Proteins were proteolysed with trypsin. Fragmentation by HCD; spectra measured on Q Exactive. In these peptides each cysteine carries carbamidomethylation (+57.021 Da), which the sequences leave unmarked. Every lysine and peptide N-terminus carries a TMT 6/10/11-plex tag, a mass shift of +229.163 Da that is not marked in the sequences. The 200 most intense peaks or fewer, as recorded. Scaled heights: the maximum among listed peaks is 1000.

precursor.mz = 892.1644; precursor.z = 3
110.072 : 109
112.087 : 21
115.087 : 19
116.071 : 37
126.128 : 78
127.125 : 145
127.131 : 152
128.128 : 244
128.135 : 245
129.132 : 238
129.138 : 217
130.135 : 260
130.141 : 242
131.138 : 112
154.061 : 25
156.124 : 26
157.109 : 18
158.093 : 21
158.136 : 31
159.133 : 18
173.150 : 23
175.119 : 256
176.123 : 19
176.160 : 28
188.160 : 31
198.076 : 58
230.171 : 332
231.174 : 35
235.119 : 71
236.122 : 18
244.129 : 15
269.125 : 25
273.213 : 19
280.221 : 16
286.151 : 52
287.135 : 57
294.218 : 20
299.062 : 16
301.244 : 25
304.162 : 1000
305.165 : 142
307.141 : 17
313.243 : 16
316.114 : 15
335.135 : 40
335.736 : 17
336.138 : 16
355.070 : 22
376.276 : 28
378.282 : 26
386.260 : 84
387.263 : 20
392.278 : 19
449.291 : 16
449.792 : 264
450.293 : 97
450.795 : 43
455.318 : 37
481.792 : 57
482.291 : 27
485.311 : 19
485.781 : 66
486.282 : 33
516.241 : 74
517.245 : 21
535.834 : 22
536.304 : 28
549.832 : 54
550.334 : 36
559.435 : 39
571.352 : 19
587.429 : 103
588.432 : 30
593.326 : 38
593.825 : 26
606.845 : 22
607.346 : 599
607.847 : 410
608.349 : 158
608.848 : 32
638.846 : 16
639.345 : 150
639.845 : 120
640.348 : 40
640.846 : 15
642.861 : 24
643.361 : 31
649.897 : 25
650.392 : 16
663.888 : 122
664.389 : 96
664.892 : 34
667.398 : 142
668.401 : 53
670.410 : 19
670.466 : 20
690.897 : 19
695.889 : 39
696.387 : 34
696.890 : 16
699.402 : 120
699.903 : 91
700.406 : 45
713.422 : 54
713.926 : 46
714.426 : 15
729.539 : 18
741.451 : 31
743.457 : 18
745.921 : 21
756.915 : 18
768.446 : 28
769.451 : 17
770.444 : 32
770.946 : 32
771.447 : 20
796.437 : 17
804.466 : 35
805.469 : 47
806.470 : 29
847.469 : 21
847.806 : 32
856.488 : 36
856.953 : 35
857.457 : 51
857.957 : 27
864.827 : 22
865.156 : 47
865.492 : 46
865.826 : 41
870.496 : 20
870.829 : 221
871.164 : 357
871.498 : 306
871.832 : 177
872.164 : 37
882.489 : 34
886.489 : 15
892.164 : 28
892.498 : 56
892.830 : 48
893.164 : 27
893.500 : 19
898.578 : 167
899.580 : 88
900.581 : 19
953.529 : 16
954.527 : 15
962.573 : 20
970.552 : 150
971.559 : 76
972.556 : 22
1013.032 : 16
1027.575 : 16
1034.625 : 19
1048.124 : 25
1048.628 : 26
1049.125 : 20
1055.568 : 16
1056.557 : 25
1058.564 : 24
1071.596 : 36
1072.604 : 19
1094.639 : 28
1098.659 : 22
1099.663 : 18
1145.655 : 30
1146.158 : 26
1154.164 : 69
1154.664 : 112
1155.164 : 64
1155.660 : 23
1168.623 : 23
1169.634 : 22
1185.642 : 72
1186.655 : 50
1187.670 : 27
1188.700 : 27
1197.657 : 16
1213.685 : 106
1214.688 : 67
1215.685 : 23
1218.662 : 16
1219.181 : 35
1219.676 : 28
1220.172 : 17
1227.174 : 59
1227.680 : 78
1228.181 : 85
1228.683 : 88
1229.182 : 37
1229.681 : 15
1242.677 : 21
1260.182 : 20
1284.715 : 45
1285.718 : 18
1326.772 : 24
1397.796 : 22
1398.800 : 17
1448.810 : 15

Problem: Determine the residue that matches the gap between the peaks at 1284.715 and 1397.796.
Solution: Delta = 113.081; match: leucine or isoleucine (L/I) (residue mass 113.084).

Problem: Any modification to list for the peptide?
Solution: Yes, the following: oxidation on M2.

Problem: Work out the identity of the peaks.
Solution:
mz,ion
175.119,y(1)
304.162,y(2)
516.241,y(4)
970.552,y(6)
485.781,y(6)++
1071.596,y(7)
536.304,y(7)++
1185.642,y(8)
593.326,y(8)++
1284.715,y(9)
642.861,y(9)++
1397.796,y(10)
699.402,y(10)++
756.915,y(11)++
856.953,y(13)++
587.429,b(1)
294.218,b(1)++
962.573,b(4)
481.792,b(4)++
639.345,b(7)++
695.889,b(8)++
157.109,y(1)-H2O
158.093,y(1)-NH3
286.151,y(2)-H2O
287.135,y(2)-NH3
953.529,y(6)-NH3
1168.623,y(8)-NH3
670.466,b(2)-CH4SO
898.578,b(4)-CH4SO
1098.659,b(6)-CH4SO
1213.685,b(7)-CH4SO
1326.772,b(8)-CH4SO
559.435,a(1)
870.829,precursor-CH4SO+++
886.489,precursor-NH3+++
892.164,precursor+++
316.114,internal DAE
667.398,internal PKPD
670.410,internal NTPK
796.437,internal PKPDE
112.087,imm. R-NH3
230.171,tag ion
126.128,reporter
127.125,reporter
127.131,reporter
128.128,reporter
128.135,reporter
129.132,reporter
129.138,reporter
130.135,reporter
130.141,reporter
131.138,reporter
176.123,y(1) M+1
231.174,tag ion M+1
305.165,y(2) M+1
482.291,b(4)++ M+1
486.282,y(6)++ M+1
517.245,y(4) M+1
588.432,b(1) M+1
593.825,y(8)++ M+1
639.845,b(7)++ M+1
640.348,b(7)++ M+2
640.846,b(7)++ M+3
643.361,y(9)++ M+1
668.401,internal PKPD M+1
696.387,b(8)++ M+1
696.890,b(8)++ M+2
699.903,y(10)++ M+1
700.406,y(10)++ M+2
857.457,y(13)++ M+1
857.957,y(13)++ M+2
871.164,precursor-CH4SO+++ M+1
871.498,precursor-CH4SO+++ M+2
871.832,precursor-CH4SO+++ M+3
892.498,precursor+++ M+1
892.830,precursor+++ M+2
893.164,precursor+++ M+3
899.580,b(4)-CH4SO M+1
900.581,b(4)-CH4SO M+2
954.527,y(6)-NH3 M+1
971.559,y(6) M+1
972.556,y(6) M+2
1072.604,y(7) M+1
1099.663,b(6)-CH4SO M+1
1169.634,y(8)-NH3 M+1
1186.655,y(8) M+1
1214.688,b(7)-CH4SO M+1
1215.685,b(7)-CH4SO M+2
1285.718,y(9) M+1
1398.800,y(10) M+1

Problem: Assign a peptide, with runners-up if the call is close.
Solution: KM[Oxidation]LDAEDIVNTPKPDER
Probability: 0.99

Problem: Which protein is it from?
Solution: Alpha-actinin-2 (Actn2, Q9JI91), residues 227 to 243.